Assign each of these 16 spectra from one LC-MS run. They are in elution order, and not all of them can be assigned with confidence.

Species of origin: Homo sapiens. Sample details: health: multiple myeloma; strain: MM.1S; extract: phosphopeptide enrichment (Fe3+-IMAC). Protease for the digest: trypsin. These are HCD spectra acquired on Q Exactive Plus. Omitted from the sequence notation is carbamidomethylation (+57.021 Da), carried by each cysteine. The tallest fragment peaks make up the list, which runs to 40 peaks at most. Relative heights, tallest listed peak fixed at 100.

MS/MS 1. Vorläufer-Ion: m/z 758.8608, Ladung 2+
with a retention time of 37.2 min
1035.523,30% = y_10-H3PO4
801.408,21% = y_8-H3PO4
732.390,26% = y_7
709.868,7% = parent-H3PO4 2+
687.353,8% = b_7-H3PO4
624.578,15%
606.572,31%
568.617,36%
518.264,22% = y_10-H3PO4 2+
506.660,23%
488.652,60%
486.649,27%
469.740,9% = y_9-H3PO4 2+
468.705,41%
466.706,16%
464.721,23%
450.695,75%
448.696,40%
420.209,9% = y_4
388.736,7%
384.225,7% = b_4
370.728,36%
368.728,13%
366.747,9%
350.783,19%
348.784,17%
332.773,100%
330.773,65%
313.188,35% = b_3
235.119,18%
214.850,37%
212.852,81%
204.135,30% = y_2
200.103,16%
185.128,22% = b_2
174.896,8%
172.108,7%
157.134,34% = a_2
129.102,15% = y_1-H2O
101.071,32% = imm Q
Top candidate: ALQAPHS[+79.9663]PSKTDGK - 99%

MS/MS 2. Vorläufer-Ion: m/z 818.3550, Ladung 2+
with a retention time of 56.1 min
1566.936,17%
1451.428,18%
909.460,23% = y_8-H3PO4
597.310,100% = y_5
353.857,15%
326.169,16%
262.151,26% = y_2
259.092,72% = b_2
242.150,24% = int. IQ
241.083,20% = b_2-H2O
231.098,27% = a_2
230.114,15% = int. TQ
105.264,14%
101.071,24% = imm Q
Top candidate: EEIQETQT[+79.9663]PTHSR - 75% / EEIQET[+79.9663]QTPTHSR - 15%

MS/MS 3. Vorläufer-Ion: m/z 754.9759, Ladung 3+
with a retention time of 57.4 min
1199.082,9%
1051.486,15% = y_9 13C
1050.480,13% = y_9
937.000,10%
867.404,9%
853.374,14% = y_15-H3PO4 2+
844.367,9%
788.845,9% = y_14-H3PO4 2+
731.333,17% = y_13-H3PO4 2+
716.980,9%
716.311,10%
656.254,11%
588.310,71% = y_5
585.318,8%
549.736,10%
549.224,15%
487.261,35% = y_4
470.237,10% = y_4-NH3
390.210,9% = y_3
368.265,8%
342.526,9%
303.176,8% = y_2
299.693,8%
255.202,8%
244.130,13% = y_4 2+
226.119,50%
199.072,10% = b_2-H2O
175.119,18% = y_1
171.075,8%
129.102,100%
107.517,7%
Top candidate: ESDKEDGRES[+79.9663]PSYDTPSQR - 98%

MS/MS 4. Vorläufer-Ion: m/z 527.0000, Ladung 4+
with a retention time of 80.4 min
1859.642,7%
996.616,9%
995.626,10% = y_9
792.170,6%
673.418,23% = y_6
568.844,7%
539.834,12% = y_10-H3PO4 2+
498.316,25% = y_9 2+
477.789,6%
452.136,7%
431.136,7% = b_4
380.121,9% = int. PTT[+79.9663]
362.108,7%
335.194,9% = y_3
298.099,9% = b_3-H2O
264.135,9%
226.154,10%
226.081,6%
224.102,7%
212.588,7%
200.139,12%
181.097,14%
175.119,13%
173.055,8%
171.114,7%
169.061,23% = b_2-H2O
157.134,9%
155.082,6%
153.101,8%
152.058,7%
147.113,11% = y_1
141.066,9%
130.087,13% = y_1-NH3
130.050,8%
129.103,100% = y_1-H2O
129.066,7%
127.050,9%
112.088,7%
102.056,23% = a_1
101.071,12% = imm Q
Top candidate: EGEDGDQPTT[+79.9663]PPKPLKTSK - 90%

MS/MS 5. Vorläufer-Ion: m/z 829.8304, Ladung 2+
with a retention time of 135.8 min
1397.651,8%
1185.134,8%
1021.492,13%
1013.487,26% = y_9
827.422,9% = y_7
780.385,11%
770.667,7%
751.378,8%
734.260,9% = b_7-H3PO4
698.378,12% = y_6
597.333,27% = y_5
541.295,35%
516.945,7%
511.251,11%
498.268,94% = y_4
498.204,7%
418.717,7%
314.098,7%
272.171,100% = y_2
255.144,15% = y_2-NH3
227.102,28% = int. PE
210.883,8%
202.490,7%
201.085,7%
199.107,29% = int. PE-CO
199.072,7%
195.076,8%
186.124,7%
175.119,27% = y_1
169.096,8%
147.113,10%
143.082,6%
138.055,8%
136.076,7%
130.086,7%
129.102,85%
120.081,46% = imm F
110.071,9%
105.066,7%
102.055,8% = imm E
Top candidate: FSDS[+79.9663]EGEETVPEPR - 65% / FS[+79.9663]DSEGEETVPEPR - 35%

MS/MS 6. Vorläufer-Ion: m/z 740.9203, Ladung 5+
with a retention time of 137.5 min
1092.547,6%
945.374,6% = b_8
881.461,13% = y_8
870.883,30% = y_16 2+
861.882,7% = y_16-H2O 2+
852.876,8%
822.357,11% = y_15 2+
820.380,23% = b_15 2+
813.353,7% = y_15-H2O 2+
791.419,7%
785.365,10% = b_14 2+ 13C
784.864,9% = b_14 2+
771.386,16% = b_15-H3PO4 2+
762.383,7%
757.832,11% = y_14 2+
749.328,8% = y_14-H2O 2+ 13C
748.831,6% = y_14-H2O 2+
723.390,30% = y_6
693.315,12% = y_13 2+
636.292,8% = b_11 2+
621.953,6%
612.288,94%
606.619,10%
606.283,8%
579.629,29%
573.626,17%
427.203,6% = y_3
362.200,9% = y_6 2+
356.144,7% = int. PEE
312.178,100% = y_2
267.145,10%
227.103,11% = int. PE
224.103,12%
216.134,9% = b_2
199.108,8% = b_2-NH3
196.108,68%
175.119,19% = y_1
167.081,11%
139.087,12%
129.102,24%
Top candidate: KSS[+79.9663]FNVSDVARPEAAGS[+79.9663]PPEEGGCTEGTPAKDHR - 55% / KSSFNVS[+79.9663]DVARPEAAGS[+79.9663]PPEEGGCTEGTPAKDHR - 30%

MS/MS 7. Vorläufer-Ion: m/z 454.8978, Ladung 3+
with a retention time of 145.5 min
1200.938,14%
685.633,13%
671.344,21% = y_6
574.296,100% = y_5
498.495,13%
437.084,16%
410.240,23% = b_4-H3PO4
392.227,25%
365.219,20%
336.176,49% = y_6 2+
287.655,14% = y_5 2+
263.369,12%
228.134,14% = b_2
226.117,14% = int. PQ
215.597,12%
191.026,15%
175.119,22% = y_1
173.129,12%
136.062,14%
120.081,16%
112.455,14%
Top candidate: QVS[+79.9663]LIAPPQSSR - 90%

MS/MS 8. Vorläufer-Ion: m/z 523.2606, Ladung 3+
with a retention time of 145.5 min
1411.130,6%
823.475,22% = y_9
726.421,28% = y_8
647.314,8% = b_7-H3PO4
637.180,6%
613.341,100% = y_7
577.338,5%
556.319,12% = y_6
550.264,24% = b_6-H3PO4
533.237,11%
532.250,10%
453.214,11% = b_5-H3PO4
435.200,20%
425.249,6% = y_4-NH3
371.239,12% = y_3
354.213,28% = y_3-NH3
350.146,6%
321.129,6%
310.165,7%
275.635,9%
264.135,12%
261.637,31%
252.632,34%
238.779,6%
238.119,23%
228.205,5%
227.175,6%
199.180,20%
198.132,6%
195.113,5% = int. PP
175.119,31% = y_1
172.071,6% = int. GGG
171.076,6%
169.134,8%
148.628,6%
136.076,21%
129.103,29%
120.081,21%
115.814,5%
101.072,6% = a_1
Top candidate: QSPAS[+79.9663]PPPLGGGAPVR - 75% / QS[+79.9663]PASPPPLGGGAPVR - 20%

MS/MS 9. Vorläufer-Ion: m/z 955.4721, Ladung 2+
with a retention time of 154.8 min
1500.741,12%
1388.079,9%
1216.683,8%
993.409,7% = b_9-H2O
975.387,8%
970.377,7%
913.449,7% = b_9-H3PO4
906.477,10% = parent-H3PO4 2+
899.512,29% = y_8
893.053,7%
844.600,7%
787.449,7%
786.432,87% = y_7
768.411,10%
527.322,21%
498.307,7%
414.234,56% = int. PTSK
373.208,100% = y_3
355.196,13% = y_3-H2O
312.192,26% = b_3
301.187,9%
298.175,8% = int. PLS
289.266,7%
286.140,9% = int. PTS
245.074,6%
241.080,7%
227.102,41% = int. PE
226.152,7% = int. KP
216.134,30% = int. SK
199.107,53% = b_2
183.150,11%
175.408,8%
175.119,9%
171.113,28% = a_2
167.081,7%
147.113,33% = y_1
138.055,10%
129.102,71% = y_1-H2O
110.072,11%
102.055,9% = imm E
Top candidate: TPLSQS[+79.9663]MSVLPTSKPEK - 45% / TPLSQSMS[+79.9663]VLPTSKPEK - 35% / TPLS[+79.9663]QSMSVLPTSKPEK - 10%

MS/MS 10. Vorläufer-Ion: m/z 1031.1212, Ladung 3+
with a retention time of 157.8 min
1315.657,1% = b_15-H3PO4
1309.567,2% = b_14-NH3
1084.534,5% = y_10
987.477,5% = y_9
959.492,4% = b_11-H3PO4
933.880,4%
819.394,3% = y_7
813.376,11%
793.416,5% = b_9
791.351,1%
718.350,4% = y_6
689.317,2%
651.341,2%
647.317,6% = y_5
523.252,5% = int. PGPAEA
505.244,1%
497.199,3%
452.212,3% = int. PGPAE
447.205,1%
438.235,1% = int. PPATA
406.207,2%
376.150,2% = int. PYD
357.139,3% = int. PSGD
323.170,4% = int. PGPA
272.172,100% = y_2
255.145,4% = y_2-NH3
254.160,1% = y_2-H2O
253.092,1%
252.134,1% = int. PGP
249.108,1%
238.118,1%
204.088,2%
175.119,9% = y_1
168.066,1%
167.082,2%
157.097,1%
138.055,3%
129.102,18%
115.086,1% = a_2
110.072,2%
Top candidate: AAKPGPAEAPS[+79.9663]PTASPSGDAS[+79.9663]PPATAPYDPR - 45% / AAKPGPAEAPSPTAS[+79.9663]PSGDAS[+79.9663]PPATAPYDPR - 25%

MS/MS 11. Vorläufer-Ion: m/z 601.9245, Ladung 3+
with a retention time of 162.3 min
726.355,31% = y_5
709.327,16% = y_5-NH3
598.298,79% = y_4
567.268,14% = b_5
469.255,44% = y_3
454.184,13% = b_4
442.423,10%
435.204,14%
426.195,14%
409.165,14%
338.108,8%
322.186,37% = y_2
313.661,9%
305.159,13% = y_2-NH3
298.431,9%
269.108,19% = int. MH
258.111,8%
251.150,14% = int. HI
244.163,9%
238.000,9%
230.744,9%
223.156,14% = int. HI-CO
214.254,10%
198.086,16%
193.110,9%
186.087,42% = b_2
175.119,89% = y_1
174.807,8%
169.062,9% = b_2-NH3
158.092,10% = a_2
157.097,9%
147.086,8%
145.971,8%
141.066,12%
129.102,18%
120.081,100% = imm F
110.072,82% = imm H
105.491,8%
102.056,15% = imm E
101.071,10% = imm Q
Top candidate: ANMHISES[+79.9663]QQEFFR - 65% / ANMHIS[+79.9663]ESQQEFFR - 35%

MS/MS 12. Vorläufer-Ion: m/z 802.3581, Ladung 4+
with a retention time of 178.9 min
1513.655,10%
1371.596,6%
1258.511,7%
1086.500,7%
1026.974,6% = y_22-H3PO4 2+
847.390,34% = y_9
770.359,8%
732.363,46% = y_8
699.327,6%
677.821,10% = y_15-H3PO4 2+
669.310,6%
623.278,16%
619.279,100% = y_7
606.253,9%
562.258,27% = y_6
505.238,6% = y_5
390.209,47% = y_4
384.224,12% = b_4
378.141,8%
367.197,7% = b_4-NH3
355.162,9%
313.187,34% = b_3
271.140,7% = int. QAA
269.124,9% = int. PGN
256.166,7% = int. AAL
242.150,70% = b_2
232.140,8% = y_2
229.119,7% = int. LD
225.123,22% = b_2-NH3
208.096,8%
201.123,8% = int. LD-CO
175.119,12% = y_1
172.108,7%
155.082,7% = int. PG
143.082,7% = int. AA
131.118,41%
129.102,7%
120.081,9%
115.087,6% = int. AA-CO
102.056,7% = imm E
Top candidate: LQAALDDEEAGGRPAMEPGNGS[+79.9663]LDLGGDSAGR - 90%

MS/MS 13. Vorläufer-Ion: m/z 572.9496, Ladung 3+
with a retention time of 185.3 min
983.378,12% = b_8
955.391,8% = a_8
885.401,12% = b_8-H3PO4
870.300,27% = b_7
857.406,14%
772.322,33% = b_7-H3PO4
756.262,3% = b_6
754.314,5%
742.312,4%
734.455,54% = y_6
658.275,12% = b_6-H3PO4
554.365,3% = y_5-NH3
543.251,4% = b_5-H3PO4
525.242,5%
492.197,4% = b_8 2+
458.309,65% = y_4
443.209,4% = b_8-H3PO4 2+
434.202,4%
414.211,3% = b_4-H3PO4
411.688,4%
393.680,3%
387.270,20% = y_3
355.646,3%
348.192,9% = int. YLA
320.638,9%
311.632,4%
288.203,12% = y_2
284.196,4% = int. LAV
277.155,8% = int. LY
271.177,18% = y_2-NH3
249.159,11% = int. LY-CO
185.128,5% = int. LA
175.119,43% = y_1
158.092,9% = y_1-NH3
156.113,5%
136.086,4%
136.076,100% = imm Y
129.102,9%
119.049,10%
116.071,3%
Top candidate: RTSS[+79.9663]EDNLYLAVLR - 40% / RTS[+79.9663]SEDNLYLAVLR - 35% / RT[+79.9663]SSEDNLYLAVLR - 20%

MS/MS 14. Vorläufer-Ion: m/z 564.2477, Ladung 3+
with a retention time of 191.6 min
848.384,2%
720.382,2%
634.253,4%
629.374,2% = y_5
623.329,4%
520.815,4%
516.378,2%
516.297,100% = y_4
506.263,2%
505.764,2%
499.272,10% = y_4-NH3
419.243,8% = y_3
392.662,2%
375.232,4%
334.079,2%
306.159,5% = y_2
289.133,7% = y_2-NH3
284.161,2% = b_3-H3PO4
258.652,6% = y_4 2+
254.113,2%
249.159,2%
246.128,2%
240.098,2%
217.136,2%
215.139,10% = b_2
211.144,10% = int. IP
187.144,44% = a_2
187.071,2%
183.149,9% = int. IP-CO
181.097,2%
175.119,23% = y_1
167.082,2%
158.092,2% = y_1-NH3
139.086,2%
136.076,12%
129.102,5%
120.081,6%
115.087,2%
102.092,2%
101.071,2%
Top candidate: TIS[+79.9663]PSTS[+79.9663]NNIPLMR - 40% / TIS[+79.9663]PS[+79.9663]TSNNIPLMR - 25% / TIS[+79.9663]PST[+79.9663]SNNIPLMR - 20%

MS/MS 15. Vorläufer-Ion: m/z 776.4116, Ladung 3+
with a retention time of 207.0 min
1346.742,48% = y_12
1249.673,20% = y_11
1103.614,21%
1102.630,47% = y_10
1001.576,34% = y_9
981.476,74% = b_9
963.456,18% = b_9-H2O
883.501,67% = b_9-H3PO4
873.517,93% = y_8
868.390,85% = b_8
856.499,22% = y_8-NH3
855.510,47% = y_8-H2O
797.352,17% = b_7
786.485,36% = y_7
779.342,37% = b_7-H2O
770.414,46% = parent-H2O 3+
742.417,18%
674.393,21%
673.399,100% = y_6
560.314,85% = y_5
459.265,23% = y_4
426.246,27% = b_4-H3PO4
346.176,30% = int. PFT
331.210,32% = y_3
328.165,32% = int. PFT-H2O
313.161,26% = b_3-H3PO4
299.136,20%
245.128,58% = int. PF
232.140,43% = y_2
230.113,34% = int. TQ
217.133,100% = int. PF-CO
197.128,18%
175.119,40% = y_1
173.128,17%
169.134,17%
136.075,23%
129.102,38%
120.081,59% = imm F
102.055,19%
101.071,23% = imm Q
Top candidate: RS[+79.9663]SLTTAALPFTQSILTQVGR - 45% / RSS[+79.9663]LTTAALPFTQSILTQVGR - 45%

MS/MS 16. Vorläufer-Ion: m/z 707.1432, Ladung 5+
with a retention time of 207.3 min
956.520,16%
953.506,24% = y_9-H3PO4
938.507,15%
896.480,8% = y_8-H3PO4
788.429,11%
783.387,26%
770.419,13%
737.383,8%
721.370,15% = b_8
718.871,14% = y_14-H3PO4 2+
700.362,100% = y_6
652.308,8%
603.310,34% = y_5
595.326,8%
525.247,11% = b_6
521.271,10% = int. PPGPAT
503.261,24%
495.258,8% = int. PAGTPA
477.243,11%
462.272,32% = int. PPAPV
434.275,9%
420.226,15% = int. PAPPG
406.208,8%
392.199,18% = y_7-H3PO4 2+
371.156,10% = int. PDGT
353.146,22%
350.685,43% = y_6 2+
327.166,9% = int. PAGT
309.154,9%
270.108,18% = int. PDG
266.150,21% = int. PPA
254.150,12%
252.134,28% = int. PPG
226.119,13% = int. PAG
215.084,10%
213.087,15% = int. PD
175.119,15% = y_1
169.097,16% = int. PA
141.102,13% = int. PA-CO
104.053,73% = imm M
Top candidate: GAMPPAPVPAGTPAPPGPATMMPDGTLGLT[+79.9663]PPTTER - 90%